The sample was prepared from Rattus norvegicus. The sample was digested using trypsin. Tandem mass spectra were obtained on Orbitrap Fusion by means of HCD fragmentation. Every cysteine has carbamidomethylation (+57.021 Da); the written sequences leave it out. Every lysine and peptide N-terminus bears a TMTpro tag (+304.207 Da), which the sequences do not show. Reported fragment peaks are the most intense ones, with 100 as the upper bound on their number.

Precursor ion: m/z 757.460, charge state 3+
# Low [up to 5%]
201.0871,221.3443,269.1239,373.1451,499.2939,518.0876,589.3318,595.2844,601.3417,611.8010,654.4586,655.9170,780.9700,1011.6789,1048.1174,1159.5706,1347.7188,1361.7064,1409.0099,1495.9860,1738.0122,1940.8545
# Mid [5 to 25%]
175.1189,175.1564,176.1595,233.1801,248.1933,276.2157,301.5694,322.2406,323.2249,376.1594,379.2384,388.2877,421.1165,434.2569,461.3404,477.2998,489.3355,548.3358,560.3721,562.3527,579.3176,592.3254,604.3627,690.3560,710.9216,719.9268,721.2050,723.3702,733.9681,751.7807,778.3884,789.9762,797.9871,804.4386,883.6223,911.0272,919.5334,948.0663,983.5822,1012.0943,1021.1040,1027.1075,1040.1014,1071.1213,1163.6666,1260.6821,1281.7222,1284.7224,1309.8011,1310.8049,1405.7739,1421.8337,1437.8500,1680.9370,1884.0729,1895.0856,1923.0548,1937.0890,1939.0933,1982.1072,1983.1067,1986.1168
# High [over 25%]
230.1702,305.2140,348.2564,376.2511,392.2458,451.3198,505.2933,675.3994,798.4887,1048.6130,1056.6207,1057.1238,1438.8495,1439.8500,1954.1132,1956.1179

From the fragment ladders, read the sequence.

With m/z 757.460 and charge 3+, the precursor has a neutral mass of 2269.358 Da.

y series read C-terminus first; origin at water plus a proton (19.018):
y1 451.3198: +432.3020 = K(+304.21)
y2 883.6223: +432.3025 = K(+304.21)
y3 1011.6789: +128.0566 = Q
MH+ exceeds the last y ion by 1258.69, corresponding to residues left unassigned

b ladder (N-terminus first), start = proton (1.007):
b1 376.2511: +375.2438 = A with the terminal +304.21
b2 489.3355: +113.0844 = L/I
b3 560.3721: +71.0366 = A
b4 675.3994: +115.0273 = D
b5 804.4386: +129.0392 = E

Joining the ladders at b 804.4386 and y 1011.6789: 455.26 = residues left unassigned

So far the sequence reads ALADE[gap 455.26]QKK, with masses in place of the unread parts. Any L could be I.

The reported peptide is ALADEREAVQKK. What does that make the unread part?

REAV accounts for the 455.26 gap (calc. 455.249).
Calculated mass 2269.358 Da; observed 2269.358 Da.

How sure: very strong, 99%
Assigned peaks: tag ion 305.2140, a1 348.2564, b1 376.2511, y1 451.3198, a2 461.3404, b2 489.3355, b3 560.3721, y6^2 655.9170, b4 675.3994, y7^2 733.9681, precursor-17^3 751.7807, y8-17^2 789.9762, y8^2 798.4887, b5 804.4386, y2 883.6223, y11^2 948.0663, y3 1011.6789